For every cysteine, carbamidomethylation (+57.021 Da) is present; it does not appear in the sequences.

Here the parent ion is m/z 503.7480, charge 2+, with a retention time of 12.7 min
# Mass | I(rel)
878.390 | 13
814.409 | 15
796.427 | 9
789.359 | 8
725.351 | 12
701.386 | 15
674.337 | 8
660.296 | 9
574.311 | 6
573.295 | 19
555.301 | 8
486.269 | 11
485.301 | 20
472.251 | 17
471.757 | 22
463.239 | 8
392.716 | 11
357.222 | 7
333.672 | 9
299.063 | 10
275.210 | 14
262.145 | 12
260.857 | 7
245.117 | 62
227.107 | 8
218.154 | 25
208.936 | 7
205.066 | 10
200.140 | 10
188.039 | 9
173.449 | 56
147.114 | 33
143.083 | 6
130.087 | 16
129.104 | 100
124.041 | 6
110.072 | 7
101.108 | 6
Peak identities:
147.114 → y1 +K
218.154 → y2 +A
573.295 → y5 +PEE
674.337 → y6 +T
878.390 → y8 +GM[+15.9949]
660.296 → b6
789.359 → b7 +E
129.104 → y1-H2O
130.087 → y1-NH3
200.140 → y2-H2O
725.351 → b7-CH4SO
101.108 → a1
Possible peptides: {"KGM[+15.9949]TPEEAK": "confident, 99%"}
Mass error: +1.3 ppm
Residues the ladder does not order: G2-M3, P5-E6

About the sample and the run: Material from Fusobacterium nucleatum subsp. nucleatum ATCC 23726 was analysed. The proteins had been digested by trypsin. Instrument: Orbitrap Fusion, HCD.